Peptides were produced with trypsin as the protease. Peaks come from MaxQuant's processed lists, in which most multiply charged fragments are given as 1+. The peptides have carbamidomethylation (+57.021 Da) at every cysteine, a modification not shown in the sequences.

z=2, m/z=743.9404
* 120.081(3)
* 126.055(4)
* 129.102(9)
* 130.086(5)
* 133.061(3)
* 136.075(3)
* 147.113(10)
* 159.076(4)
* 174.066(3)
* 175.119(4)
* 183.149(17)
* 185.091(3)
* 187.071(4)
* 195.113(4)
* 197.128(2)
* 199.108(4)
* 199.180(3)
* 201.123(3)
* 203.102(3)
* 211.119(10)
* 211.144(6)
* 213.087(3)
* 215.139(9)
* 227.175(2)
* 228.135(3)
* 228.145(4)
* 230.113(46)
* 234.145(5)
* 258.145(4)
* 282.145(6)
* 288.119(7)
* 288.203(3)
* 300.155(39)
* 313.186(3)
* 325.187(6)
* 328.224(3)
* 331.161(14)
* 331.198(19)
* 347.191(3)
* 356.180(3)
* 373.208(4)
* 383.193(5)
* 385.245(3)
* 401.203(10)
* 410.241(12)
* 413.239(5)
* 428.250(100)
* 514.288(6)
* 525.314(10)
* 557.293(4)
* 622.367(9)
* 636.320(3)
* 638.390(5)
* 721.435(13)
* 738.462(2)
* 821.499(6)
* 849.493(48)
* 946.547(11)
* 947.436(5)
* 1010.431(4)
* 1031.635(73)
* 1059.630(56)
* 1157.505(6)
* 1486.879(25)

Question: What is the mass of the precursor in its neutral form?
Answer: A neutral mass of 1485.866 Da follows from (m/z − 1.00728) × 2.

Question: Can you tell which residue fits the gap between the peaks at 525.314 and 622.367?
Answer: The residue matching the gap of 97.053 is proline (P), residue mass 97.053.

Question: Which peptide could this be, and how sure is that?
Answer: ARPSLPVQPLPPSK
Chance of being right: 0.99

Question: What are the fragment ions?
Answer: y4 = 428.25, a10 = 1031.64, b10 = 1059.63, b8 = 849.49, precursor = 1486.88, y3 = 331.20, int. LP-CO = 183.15, b7 = 721.44, y4-H2O = 410.24, b9 = 946.55, b5 = 525.31, b2-NH3 = 211.12, y1 = 147.11, b6 = 622.37, y1-H2O = 129.10, int. LP = 211.14, int. PPS = 282.15, int. PVQ = 325.19, a8 = 821.50, y1-NH3 = 130.09, y2 = 234.15, y6 = 638.39, b2 = 228.15, int. PP = 195.11, int. VQ = 228.14, int. PS = 185.09, y3-H2O = 313.19, int. SL = 201.12, int. PV = 197.13

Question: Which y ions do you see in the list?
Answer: y1, y2, y3, y4 and y6.

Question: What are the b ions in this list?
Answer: b2, b5, b6, b7, b8, b9 and b10.